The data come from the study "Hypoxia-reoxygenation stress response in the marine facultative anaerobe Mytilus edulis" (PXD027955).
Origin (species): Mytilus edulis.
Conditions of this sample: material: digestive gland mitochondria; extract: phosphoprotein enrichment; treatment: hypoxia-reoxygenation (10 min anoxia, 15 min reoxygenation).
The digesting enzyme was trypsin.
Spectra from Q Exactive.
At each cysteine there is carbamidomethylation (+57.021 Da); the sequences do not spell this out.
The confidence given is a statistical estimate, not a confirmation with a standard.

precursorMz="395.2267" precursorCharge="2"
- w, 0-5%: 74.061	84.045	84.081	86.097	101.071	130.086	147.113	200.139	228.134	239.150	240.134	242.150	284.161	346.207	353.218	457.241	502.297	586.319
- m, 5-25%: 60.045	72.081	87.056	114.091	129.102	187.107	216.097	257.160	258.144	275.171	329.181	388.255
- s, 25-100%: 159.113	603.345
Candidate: SVTNIQK (almost certain)
Modified residues: none | Formula: C33H60N10O12 | Theoretical neutral mass: 788.4392 Da | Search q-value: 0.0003 | From protein: F-ATPase gamma subunit (MEDL_4040, A0A8S3PYB2) | Residues: 30-36 | Neutral mass: 788.439 Da | Order not fixed by the main ion series: S1-V2
Peaks accounted for:
147.113: y1
275.171: y2
388.255: y3
502.297: y4
603.345: y5
187.107: b2
129.102: y1-H2O
130.086: y1-NH3
257.160: y2-H2O
258.144: y2-NH3
586.319: y5-NH3
60.045: a1
159.113: a2
200.139: internal NI-CO
216.097: internal TN
228.134: internal NI
242.150: internal IQ
329.181: internal TNI
457.241: internal TNIQ
72.081: immonium V
74.061: immonium T
84.045: immonium Q-NH3
84.081: immonium K-NH3
86.097: immonium L/I
87.056: immonium N
101.071: immonium Q